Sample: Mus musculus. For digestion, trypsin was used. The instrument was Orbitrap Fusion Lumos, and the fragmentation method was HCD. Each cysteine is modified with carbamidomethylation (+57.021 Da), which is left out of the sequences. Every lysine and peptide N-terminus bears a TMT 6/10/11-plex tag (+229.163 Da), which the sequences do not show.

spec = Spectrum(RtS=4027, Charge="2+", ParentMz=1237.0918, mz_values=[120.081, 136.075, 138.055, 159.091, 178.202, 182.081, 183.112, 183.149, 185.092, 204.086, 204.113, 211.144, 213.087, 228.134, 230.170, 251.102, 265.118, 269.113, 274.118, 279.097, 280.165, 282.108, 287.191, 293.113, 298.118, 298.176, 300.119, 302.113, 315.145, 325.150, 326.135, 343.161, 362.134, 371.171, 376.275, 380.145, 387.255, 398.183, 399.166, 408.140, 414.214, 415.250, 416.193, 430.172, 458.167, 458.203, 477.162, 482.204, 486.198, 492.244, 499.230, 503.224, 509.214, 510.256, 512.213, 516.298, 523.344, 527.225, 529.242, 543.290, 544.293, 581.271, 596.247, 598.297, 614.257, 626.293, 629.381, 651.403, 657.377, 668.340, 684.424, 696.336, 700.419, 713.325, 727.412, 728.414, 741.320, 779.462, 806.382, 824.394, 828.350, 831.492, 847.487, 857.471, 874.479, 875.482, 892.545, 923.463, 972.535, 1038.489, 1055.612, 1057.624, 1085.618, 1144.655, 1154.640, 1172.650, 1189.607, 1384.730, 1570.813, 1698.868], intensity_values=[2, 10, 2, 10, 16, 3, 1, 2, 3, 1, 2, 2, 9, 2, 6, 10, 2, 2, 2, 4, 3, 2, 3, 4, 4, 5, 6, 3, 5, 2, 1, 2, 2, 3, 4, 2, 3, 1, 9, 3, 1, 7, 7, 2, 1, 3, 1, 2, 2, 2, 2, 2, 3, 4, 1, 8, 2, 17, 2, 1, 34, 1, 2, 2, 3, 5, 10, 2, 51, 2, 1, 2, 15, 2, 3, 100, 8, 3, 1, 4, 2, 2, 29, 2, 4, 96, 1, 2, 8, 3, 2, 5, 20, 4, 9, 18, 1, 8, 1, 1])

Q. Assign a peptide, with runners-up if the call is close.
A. GQELAFPLSPDWQVDYESY
Confidence: 99%

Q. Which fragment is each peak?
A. 728.41: b5 | 875.48: b6 | 657.38: b4 | 544.29: b3 | 847.49: a6 | 1085.62: b8 | 1172.65: b9 | 527.23: internal PDWQ | 700.42: a5 | 136.08: imm Y | 159.09: imm W | 251.10: y2-H2O | 629.38: a4 | 1154.64: b9-H2O | 213.09: internal PD | 399.17: internal PDW | 741.32: internal PDWQVD | 972.54: b7 | 1384.73: b11 | 516.30: a3 | 415.25: b2 | 230.17: cleaved tag | 300.12: internal SPD | 315.15: internal WQ | 626.29: internal PDWQV | 298.18: internal PLS | 1057.62: a8 | 1144.66: a9 | 510.26: internal PLSPD | 293.11: internal YE | 279.10: internal DY | 185.09: internal SP | 387.26: a2 | 182.08: y1 | 287.19: b1 | 408.14: internal DYE | 302.11: internal DW | 280.17: internal PLS-H2O | 486.20: internal SPDW | 211.14: internal PL | 265.12: internal YE-CO | 120.08: imm F | 183.15: internal PL-CO | 529.24: internal DWQV | 430.17: internal DWQ | 696.34: internal PLSPDW | 343.16: internal QVD | 274.12: internal DW-CO | 269.11: y2 | 380.15: y3-H2O | 857.47: b6-H2O | 282.11: internal SPD-H2O | 228.13: internal QV | 1698.87: b13 | 414.21: internal WQV | 1570.81: b12

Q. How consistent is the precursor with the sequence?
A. theoretical_mz=1237.0917; error=+0.1 ppm.

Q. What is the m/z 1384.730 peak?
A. The peak at m/z 1384.730 comes from b11, that is, the first 11 residues (GQELAFPLSPD), charge 1+.

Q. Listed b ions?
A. b1, b2, b3, b4, b5, b6, b7, b8, b9, b11, b12 and b13.